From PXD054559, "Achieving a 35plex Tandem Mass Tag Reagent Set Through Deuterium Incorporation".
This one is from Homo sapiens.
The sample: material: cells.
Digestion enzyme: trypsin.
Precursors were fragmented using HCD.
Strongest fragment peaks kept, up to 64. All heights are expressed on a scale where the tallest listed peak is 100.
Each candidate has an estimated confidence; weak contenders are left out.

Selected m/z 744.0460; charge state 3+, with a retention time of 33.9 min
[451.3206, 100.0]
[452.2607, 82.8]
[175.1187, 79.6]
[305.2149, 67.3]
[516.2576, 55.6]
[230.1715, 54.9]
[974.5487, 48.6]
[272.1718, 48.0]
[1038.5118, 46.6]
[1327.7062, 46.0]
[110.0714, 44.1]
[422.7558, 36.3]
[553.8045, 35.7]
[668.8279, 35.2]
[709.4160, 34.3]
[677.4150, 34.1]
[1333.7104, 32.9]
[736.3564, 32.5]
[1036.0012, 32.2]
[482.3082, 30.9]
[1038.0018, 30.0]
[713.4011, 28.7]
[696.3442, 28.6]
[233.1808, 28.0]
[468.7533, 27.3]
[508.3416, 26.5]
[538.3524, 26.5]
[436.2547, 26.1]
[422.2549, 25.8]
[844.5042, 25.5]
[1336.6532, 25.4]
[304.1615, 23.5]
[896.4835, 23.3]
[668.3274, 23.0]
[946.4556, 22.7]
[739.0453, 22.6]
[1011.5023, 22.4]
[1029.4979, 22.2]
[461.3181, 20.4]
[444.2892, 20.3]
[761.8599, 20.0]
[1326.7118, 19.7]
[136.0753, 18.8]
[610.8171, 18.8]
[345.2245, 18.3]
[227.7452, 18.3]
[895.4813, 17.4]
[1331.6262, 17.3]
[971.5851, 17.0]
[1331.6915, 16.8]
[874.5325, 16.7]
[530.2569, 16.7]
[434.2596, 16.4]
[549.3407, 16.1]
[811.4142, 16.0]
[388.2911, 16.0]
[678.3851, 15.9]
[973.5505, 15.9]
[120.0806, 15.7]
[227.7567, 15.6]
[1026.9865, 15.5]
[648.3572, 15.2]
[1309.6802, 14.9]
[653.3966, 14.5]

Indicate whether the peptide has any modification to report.
Yep: a TMTpro tag on the N-terminus and a TMTpro tag on K15.

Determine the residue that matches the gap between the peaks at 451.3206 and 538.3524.
The gap is 87.0318, which matches serine (S), residue mass 87.0320.

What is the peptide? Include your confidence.
(+304.21)-RPGLDFDDDGEGNSK(+304.21) [confident]

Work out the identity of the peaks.
mz,ion
120.0806,F immonium
305.2149,whole tag
422.2549,b5 2+
451.3206,y1
461.3181,b1
538.3524,y2
610.8171,b8 2+
668.3274,b9 2+
668.8279,b9 2+ M+1
709.4160,y4
895.4813,y6
973.5505,b6-NH3

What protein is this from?
Aryl hydrocarbon receptor nuclear translocator (ARNT, P27540), residues 44 to 58.